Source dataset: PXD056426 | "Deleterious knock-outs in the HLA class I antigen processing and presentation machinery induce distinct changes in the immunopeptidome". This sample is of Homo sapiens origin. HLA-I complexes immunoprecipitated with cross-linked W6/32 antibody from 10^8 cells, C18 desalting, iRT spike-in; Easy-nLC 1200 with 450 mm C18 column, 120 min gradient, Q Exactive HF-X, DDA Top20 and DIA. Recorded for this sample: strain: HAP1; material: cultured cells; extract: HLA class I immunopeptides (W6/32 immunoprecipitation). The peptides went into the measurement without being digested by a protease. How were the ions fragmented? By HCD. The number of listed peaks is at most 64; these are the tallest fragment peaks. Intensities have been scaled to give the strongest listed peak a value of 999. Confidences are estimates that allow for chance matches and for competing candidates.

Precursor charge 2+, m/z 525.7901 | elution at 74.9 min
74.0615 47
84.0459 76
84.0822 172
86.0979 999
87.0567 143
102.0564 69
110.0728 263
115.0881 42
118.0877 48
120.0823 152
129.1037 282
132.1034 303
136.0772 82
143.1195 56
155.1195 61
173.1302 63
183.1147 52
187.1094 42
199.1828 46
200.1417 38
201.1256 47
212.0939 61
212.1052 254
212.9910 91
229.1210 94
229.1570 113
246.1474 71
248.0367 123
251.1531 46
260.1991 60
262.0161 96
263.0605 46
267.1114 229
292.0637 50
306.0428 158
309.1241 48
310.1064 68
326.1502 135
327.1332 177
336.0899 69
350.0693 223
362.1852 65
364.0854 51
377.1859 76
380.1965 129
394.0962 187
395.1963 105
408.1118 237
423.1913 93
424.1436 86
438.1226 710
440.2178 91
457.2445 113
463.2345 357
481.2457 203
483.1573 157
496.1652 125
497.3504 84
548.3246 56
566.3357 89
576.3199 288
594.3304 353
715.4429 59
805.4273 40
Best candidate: HELTIPNNL, 0.99
Modifications: none | Molecular formula: C46H75N13O15 | Explained intensity: 46% | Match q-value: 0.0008 | Protein: Poly(rC)-binding protein 1 (PCBP1, Q15365) | Protein positions: 282-290 | Species: Homo sapiens | Order taken from the database: H1-E2, P6-N7
Labelled peaks: 74.0615 (immonium T); 84.0459 (immonium E-H2O); 86.0979 (immonium L/I); 87.0567 (immonium N); 102.0564 (immonium E); 110.0728 (immonium H); 132.1034 (y1); 229.1210 (y2-NH3); 246.1474 (y2); 267.1114 (b2); 326.1502 (internal PNN); 362.1852 (b3-H2O); 380.1965 (b3); 440.2178 (y4-NH3); 457.2445 (y4); 463.2345 (b4-H2O); 481.2457 (b4); 566.3357 (a5); 576.3199 (b5-H2O); 594.3304 (b5); 805.4273 (b7)